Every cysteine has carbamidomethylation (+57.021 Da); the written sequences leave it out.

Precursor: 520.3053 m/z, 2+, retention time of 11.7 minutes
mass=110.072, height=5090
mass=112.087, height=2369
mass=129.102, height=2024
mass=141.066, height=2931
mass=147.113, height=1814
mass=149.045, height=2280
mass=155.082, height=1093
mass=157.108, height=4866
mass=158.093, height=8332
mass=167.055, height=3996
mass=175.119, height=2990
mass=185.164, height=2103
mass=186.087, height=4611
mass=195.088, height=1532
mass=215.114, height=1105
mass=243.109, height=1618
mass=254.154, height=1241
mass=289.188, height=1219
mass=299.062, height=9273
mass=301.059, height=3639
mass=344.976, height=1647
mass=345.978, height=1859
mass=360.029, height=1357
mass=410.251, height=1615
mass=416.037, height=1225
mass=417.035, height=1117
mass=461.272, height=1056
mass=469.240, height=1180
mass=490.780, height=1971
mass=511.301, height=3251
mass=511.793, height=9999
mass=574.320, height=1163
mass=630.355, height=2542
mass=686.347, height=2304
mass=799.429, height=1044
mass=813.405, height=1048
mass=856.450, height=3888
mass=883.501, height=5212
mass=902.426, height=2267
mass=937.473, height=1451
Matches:
#1 RPGVPLTSGR (probable, 90%)
PTMs: none
Molecular formula: C44H78N16O13
Precursor error: +2.5 ppm
Backbone bonds with an ion: 4 of 9
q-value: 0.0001
Taxon: Chlamydomonas reinhardtii
Order not fixed by the main ion series: P2-V4, L6-G9
Fragment assignments:
mass=110.072, height=5090 <unknown>
mass=112.087, height=2369 <immonium R-NH3>
mass=129.102, height=2024 <unknown>
mass=141.066, height=2931 <unknown>
mass=147.113, height=1814 <unknown>
mass=149.045, height=2280 <unknown>
mass=155.082, height=1093 <unknown>
mass=157.108, height=4866 <y1-H2O>
mass=158.093, height=8332 <y1-NH3>
mass=167.055, height=3996 <unknown>
mass=175.119, height=2990 <y1>
mass=185.164, height=2103 <unknown>
mass=186.087, height=4611 <unknown>
mass=195.088, height=1532 <unknown>
mass=215.114, height=1105 <y2-NH3>
mass=243.109, height=1618 <unknown>
mass=254.154, height=1241 <b5^2>
mass=289.188, height=1219 <unknown>
mass=299.062, height=9273 <unknown>
mass=301.059, height=3639 <unknown>
mass=344.976, height=1647 <unknown>
mass=345.978, height=1859 <unknown>
mass=360.029, height=1357 <unknown>
mass=410.251, height=1615 <b4>
mass=416.037, height=1225 <unknown>
mass=417.035, height=1117 <unknown>
mass=461.272, height=1056 <unknown>
mass=469.240, height=1180 <unknown>
mass=490.780, height=1971 <unknown>
mass=511.301, height=3251 <p-H2O^2>
mass=511.793, height=9999 <p-NH3^2>
mass=574.320, height=1163 <unknown>
mass=630.355, height=2542 <y6>
mass=686.347, height=2304 <unknown>
mass=799.429, height=1044 <unknown>
mass=813.405, height=1048 <unknown>
mass=856.450, height=3888 <unknown>
mass=883.501, height=5212 <y9>
mass=902.426, height=2267 <unknown>
mass=937.473, height=1451 <unknown>

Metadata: Material from Chlamydomonas reinhardtii was analysed. Sample details: strain: 21gr (CC-1690, mt+); genotype: wild type; material: cilia. For digestion, trypsin was used. The mass spectrometer used was Q Exactive HF, with HCD as the fragmentation method.